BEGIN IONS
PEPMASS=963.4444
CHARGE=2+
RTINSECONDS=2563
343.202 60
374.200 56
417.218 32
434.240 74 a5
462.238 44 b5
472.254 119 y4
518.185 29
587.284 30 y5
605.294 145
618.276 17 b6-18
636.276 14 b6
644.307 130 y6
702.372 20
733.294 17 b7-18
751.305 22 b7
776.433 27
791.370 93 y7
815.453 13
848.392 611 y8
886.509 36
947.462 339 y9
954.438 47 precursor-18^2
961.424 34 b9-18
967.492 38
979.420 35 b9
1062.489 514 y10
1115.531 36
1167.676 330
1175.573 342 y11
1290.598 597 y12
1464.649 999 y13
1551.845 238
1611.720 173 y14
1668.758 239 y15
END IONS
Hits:
1. SGLGFC[Propionamide]DLDVGFGDEAPR, fairly confident, 90%
Precursor error: +6.1 ppm; Backbone bonds with an ion: 12 of 17

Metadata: Sampled organism(s): Arabidopsis thaliana. The study asks how loss of ABC1 atypical kinases changes the protein composition of chloroplast plastoglobules and thylakoids in Arabidopsis. Wild type and null mutants abc1k1, abc1k3 and abc1k6 were grown on soil, and plastoglobule and thylakoid proteins were separated on two gels (biological replicates). Each lane was cut into gel slices and analysed by label-free LC-MS/MS. The sample: strain: Col-0; time: 2.5 weeks growth; medium: soil, 16 hour photoperiod. Protease used: trypsin. Instrument used: Q Exactive.